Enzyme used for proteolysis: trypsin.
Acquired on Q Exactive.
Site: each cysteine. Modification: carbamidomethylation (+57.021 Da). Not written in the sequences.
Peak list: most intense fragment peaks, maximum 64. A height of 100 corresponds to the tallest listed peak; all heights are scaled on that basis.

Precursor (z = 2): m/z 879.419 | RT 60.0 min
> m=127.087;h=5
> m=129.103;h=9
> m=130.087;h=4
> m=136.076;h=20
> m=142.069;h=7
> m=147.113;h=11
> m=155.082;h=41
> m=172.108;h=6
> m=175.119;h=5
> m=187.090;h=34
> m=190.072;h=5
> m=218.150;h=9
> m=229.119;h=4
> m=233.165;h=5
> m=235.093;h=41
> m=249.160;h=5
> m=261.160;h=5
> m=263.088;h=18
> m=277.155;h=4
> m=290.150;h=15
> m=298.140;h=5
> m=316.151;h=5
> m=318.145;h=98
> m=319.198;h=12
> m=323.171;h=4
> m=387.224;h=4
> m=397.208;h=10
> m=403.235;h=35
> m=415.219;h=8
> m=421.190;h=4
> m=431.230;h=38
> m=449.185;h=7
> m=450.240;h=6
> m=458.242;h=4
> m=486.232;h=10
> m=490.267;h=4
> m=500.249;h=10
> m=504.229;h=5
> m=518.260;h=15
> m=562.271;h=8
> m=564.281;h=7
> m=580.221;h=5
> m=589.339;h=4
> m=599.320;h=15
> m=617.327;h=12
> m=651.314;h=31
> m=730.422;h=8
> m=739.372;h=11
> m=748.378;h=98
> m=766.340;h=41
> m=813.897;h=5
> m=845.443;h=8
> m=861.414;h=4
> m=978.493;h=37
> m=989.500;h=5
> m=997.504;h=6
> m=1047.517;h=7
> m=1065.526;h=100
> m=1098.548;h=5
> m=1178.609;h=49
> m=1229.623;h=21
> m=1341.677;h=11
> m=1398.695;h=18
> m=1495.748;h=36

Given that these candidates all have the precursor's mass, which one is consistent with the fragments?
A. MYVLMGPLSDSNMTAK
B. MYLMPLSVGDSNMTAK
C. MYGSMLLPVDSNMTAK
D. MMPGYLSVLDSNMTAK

Answer: D
Per candidate, the matched b and y ions number 8 for A, 8 for B, 8 for C and 17 for D.

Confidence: 99%
Fragment assignments: {"147.113": "y1", "218.150": "y2", "319.198": "y3", "450.240": "y4", "564.281": "y5", "651.314": "y6", "766.340": "y7", "978.493": "y9", "1065.526": "y10", "1178.609": "y11", "1341.677": "y12", "1398.695": "y13", "1495.748": "y14", "748.378": "y14^2+", "813.897": "y15^2+", "263.088": "b2", "580.221": "b5", "129.103": "y1-H2O", "130.087": "y1-NH3", "1047.517": "y10-H2O", "739.372": "y14-H2O^2+", "235.093": "a2", "127.087": "int. PG-CO", "155.082": "int. PG", "229.119": "int. LD", "249.160": "int. YL-CO", "277.155": "int. YL", "298.140": "int. LDS-H2O", "316.151": "int. LDS", "318.145": "int. PGY", "415.219": "int. SVLD", "431.230": "int. PGYL", "449.185": "int. MPGY", "518.260": "int. PGYLS", "617.327": "int. PGYLSV", "136.076": "imm(Y)"}